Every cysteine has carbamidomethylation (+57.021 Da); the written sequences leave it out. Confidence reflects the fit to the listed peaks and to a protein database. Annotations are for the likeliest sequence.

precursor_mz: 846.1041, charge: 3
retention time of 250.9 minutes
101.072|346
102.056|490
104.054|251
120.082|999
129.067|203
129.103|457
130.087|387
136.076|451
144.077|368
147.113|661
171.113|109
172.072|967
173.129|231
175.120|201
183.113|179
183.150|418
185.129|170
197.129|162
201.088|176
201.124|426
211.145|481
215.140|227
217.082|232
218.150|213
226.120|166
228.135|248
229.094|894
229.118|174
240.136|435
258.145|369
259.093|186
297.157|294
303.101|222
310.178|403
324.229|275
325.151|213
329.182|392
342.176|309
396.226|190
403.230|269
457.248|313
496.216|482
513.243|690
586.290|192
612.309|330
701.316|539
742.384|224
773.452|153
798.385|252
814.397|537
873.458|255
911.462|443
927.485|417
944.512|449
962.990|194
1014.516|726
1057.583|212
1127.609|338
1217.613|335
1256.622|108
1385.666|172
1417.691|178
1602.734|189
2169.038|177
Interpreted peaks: y1 147.113, y2 310.178, y3 457.248, y4 586.290, y5 701.316, y6 814.397, y7 927.485, y8 1014.516, y9 1127.609, y10 1256.622, y11 1385.666, y16 2+ 962.990, b1 172.072, b2 229.094, b3 342.176, b5 513.243, b6 612.309, y1-H2O 129.103, y1-NH3 130.087, b3-NH3 325.151, b5-NH3 496.216, a1 144.077, internal-GL 171.113, internal-LS-CO 173.129, internal-LS-H2O 183.113, internal-PI-CO 183.150, internal-VP 197.129, internal-LS 201.124, internal-PI 211.145, internal-SE 217.082, internal-LN 228.135, internal-LD 229.118, internal-EE 259.093, internal-PIL 324.229, Q immonium 101.072, E immonium 102.056, F immonium 120.082, Y immonium 136.076
Candidate: (carb)-QGLNGVPILSEEELSLLDEFYK (99%)
PTMs: carbamylation on the N-terminus
Elemental formula: C114H178N26O39
Calculated mass: 2535.2745 Da
Precursor mass error: +6.3 ppm
Share of listed intensity explained: 69%
Cleavages seen: 16 of 21
Protein's organism: Homo sapiens
Residues the ladder does not order: N4-G5, P7-E11

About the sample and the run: Sampled organism(s): Homo sapiens. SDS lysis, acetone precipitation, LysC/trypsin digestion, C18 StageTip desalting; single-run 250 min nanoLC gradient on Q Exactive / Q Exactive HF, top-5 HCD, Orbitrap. Sample conditions: material: cell line; strain: IGROV1. Enzyme used for proteolysis: trypsin. The method of fragmentation was HCD.